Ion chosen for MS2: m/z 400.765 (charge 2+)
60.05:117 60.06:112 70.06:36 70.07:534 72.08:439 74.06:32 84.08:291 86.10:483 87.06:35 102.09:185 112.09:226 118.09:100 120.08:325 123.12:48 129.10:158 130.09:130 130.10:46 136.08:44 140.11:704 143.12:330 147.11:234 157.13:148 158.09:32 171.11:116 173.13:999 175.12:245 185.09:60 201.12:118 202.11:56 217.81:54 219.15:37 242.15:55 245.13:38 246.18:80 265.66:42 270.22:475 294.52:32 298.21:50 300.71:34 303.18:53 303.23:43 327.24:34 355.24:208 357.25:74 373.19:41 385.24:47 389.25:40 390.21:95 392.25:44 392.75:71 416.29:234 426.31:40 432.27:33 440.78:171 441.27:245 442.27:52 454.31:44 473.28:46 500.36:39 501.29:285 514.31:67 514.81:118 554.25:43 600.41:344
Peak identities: {"173.13": "a2", "86.10": "L/I immonium", "72.08": "V immonium", "600.41": "y5", "84.08": "K-NH3 immonium", "416.29": "y4", "147.11": "y1", "355.24": "LK(prop)G internal", "129.10": "y1-H2O", "130.09": "y1-NH3", "201.12": "b2", "60.05": "a1", "246.18": "y2", "357.25": "y6²⁺", "442.27": "b4", "385.24": "b3", "454.31": "K(prop)GLV internal", "392.25": "prec-NH3²⁺", "300.71": "y5²⁺"}
Peptide call: SLK(prop)GLVK
Match confidence: 90%
Molecular formula: C37H69N9O10 | Explained intensity: 42% | Bonds covered: 6 of 6 | Organism: Homo sapiens

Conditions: Derived from Homo sapiens. Sample details: strain: U2OS; material: cells (histone gel bands from total extract). The sample was digested using trypsin. Tandem mass spectra were obtained on Q Exactive HF by means of HCD fragmentation.